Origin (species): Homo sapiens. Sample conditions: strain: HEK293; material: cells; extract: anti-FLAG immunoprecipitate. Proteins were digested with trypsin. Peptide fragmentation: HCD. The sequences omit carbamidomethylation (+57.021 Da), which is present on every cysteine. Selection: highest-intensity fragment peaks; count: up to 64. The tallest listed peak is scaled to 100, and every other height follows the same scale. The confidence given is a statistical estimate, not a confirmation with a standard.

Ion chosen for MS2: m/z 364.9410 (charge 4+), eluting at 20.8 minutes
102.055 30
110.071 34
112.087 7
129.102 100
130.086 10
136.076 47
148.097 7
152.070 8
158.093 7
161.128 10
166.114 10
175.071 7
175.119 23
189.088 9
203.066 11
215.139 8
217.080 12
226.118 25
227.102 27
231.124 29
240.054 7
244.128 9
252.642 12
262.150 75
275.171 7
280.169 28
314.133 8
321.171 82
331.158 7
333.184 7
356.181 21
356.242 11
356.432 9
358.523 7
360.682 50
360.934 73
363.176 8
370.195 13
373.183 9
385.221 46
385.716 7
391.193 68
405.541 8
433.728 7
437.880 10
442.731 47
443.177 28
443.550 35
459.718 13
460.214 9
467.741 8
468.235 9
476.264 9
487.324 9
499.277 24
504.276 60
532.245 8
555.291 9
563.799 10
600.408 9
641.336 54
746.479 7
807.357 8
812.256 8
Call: KDSELDKHLESR (secure, 99%)
PTMs: none
Monoisotopic mass: 1455.7318 Da
Share of listed intensity explained: 66%
Backbone bonds with an ion: 11 of 11
Observed mass: 1455.735 Da
Labelled peaks:
m/z 175.119: y1 +R
m/z 262.150: y2 +S
m/z 391.193: y3 +E
m/z 504.276: y4 +L
m/z 252.642: y4++
m/z 641.336: y5 +H
m/z 321.171: y5++
m/z 385.221: y6++ +K
m/z 442.731: y7++ +D
m/z 499.277: y8++ +L
m/z 333.184: y8+++
m/z 563.799: y9++ +E
m/z 443.550: y11+++ +DS
m/z 244.128: b2 +KD
m/z 331.158: b3 +S
m/z 158.093: y1-NH3
m/z 373.183: y3-H2O
m/z 433.728: y7-H2O++
m/z 226.118: b2-H2O
m/z 227.102: b2-NH3
m/z 314.133: b3-NH3
m/z 443.177: b4-NH3
m/z 468.235: b8-H2O++
m/z 360.682: precursor-NH3++++
m/z 175.071: internal-DS-CO
m/z 189.088: internal-SE-CO
m/z 203.066: internal-DS
m/z 217.080: internal-SE
m/z 102.055: imm. E
m/z 110.071: imm. H
m/z 112.087: imm. R-NH3
m/z 360.934: precursor-NH3++++ M+1